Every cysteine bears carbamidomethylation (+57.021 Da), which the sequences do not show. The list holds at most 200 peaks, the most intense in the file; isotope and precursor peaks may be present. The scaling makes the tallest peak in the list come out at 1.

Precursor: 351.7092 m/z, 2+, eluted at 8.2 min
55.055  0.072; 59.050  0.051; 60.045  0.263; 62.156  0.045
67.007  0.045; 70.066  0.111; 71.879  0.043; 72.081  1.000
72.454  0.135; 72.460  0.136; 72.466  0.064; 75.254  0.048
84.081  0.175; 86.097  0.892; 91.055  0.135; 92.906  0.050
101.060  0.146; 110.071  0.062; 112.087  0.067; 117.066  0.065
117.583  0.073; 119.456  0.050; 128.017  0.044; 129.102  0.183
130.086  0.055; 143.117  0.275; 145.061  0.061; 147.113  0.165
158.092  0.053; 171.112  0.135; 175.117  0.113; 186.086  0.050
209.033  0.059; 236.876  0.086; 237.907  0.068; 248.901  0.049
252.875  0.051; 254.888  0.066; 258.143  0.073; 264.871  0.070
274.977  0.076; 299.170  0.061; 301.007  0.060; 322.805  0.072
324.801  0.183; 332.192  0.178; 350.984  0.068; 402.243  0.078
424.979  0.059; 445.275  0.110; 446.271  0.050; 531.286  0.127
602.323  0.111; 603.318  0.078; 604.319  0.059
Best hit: SGLIGQK
Reliability: 0.90
Calculated monoisotopic mass: 701.4072 Da
Share of listed intensity explained: 34%
Species: Nitrospira moscoviensis
Residues whose order the peaks leave open: S1-G2, G5-Q6
Peak annotations: 86.10 = L/I immonium, 60.05 = a1, 129.10 = y1-H2O, 332.19 = y3, 84.08 = K-NH3 immonium, 147.11 = y1, 445.28 = y4, 258.14 = b3, 117.07 = a2, 145.06 = b2, 299.17 = IGQ internal, 130.09 = y1-NH3

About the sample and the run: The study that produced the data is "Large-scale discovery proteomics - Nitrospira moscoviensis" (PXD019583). Organism: Nitrospira moscoviensis. Recorded for this sample: run type: fraction series; strain: M-1; genome: NZ_CP011801.1; material: cells; medium: NOB mineral salts medium with nitrite; setting: membrane bioreactor, steady state; extract: soluble protein fraction, high pH reversed-phase fractionated; fraction: high pH fraction 8. The proteins had been digested by trypsin. What were the spectra measured on? Q Exactive.